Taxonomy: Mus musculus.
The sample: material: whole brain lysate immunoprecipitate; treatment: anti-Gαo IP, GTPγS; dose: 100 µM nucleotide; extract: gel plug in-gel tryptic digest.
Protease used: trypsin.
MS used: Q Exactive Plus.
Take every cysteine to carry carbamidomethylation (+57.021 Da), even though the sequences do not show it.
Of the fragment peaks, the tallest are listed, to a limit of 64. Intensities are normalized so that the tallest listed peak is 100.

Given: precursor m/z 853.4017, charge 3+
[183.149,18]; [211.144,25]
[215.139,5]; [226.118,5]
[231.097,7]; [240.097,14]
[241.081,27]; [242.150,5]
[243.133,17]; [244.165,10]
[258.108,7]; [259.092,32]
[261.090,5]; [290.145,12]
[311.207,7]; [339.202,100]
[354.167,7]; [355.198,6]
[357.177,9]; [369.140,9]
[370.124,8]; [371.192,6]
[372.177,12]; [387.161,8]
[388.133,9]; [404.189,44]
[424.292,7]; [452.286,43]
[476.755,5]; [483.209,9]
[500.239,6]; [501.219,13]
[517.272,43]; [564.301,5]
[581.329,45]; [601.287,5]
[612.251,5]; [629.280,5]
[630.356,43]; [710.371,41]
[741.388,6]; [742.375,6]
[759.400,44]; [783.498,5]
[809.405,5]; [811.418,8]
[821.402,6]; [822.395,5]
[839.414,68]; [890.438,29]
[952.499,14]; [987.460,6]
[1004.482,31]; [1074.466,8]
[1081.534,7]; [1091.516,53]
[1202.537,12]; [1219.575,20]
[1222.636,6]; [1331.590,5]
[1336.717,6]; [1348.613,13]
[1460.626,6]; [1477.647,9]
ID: (+26)-IAQLEEELEEEQSNMELLNDR - 90%
PTMs: an acetaldehyde adduct on the N-terminus | Monoisotopic mass: 2557.1854 Da | Precursor error: -0.8 ppm | Bonds covered: 18 of 20 | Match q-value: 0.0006 | Protein match: Myosin-10 (Myh10, Q61879) | Stretches of unproven order: I1-A2, D20-R21
Fragment assignments: 290.145 [y2] | 404.189 [y3] | 517.272 [y4] | 630.356 [y5] | 759.400 [y6] | 890.438 [y7] | 1004.482 [y8] | 1091.516 [y9] | 1219.575 [y10] | 1348.613 [y11] | 1477.647 [y12] | 211.144 [b2] | 339.202 [b3] | 452.286 [b4] | 581.329 [b5] | 710.371 [b6] | 839.414 [b7] | 952.499 [b8] | 1081.534 [b9] | 387.161 [y3-NH3] | 741.388 [y6-H2O] | 742.375 [y6-NH3] | 987.460 [y8-NH3] | 1202.537 [y10-NH3] | 601.287 [y10-H2O++] | 1331.590 [y11-NH3] | 1460.626 [y12-NH3] | 564.301 [b5-NH3] | 821.402 [b7-H2O] | 822.395 [b7-NH3] | 183.149 [a2] | 311.207 [a3] | 424.292 [a4] | 811.418 [a7] | 215.139 [LE-CO internal] | 231.097 [EE-CO internal] | 240.097 [EQ-H2O internal] | 241.081 [EE-H2O internal] | 242.150 [QL internal] | 243.133 [LE internal] | 258.108 [EQ internal] | 259.092 [EE internal] | 261.090 [ME internal] | 354.167 [LEE-H2O internal] | 370.124 [EEE-H2O internal] | 371.192 [QLE internal] | 372.177 [LEE internal] | 388.133 [EEE internal] | 501.219 [LEEE internal]